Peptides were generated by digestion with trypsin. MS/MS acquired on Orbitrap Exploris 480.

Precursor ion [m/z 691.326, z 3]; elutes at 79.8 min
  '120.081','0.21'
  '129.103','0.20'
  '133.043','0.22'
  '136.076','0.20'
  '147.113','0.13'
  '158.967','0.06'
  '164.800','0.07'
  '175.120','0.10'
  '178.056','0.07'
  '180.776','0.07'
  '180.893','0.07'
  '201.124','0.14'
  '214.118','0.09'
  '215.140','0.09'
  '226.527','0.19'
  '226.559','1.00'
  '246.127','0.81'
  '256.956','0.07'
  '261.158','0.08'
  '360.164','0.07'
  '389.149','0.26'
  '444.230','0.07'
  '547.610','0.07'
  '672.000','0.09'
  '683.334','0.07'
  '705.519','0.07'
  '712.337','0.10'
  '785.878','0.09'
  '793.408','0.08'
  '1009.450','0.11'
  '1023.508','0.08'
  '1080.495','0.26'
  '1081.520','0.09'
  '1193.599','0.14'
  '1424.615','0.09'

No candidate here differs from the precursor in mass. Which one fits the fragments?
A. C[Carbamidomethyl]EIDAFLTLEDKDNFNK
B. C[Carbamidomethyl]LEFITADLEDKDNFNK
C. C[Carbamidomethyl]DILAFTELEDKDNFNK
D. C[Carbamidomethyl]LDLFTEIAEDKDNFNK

Best fit: D

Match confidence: 99%
Annotated peaks: [(147.113, "y1"), (261.158, "y2"), (1009.450, "y8"), (1080.495, "y9"), (1193.599, "y10"), (712.337, "y12²⁺"), (785.878, "y13²⁺"), (389.149, "b3"), (129.103, "y1-H2O"), (133.043, "a1"), (246.127, "a2"), (120.081, "imm. F")]